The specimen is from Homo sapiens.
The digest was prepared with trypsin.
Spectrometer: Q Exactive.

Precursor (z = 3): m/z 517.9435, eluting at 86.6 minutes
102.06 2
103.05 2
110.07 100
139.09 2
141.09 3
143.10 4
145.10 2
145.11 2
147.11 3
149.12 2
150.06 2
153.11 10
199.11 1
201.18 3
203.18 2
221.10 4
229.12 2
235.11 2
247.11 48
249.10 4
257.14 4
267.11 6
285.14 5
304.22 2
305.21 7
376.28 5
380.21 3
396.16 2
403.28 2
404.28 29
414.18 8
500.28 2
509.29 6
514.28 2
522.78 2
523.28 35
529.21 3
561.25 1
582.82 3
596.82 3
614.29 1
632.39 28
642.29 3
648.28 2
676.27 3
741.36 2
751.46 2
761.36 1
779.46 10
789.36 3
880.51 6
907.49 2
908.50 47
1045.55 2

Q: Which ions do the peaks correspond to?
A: {"y1 +M": 150.06, "y2 +P": 247.11, "b1 +(itraq8)-V": 404.28, "b3 +LD": 632.39, "b4 +F": 779.46, "b5 +E": 908.50, "b6 +H": 1045.55, "b6²⁺": 523.28, "b7²⁺ +F": 596.82, "b6-H2O²⁺": 514.28, "a1": 376.28, "a5": 880.51, "internal LD": 229.12, "internal EH-H2O": 249.10, "internal HF-CO": 257.14, "internal EH": 267.11, "internal HF": 285.14, "internal FEH-H2O": 396.16, "internal FEH": 414.18, "internal DFEH": 529.21, "internal FEHF": 561.25, "E immonium": 102.06, "H immonium": 110.07, "intact tag": 305.21}

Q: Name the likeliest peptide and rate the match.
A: (itraq8)-VLDFEHFLPM (almost certain)

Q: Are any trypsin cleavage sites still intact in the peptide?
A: Missed sites: 0.

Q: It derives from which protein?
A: Myosin light polypeptide 6 (MYL6, P60660), residues 64 to 73.